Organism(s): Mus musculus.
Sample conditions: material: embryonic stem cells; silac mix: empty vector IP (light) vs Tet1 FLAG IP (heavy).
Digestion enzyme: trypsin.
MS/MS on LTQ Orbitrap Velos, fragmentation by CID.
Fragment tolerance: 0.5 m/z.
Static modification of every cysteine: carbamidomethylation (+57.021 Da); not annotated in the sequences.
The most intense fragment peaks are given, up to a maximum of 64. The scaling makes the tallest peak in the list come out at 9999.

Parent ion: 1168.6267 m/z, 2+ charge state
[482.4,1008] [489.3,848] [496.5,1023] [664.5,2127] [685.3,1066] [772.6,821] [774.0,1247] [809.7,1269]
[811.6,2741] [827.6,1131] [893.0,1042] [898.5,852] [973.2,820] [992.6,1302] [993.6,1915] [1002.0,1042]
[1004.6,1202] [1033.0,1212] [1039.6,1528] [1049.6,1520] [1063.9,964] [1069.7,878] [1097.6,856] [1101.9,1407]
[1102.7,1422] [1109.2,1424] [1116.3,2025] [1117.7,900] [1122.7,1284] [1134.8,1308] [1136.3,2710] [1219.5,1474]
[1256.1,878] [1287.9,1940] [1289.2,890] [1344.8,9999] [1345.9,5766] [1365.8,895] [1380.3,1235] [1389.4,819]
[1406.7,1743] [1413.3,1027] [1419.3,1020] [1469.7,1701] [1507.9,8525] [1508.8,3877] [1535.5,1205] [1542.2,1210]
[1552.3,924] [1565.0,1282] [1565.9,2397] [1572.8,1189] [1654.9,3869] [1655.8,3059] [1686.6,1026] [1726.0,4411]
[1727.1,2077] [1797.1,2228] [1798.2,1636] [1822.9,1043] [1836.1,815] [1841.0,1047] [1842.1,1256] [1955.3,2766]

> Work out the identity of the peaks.
496.5 [y_4+], 772.6 [y_6+ +LY], 1101.9 [y_9+ +ETV], 1287.9 [y_11+ +DA], 1344.8 [y_12+ +G], 1507.9 [y_13+ +Y], 1654.9 [y_14+ +F], 1726.0 [y_15+ +A], 1797.1 [y_16+ +A], 1069.7 [y_19++ +LDL], 992.6 [b_9+], 1049.6 [b_10+ +G], 1841.0 [b_17+], 664.5 [b_7-H2O+], 1345.9 [y_12+ iso1], 1508.8 [y_13+ iso1], 1655.8 [y_14+ iso1], 1727.1 [y_15+ iso1], 1798.2 [y_16+ iso1], 1842.1 [b_17+ iso1]

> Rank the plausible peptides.
TPLDLAAFYGDAETVLYLVEK(+8) (very high)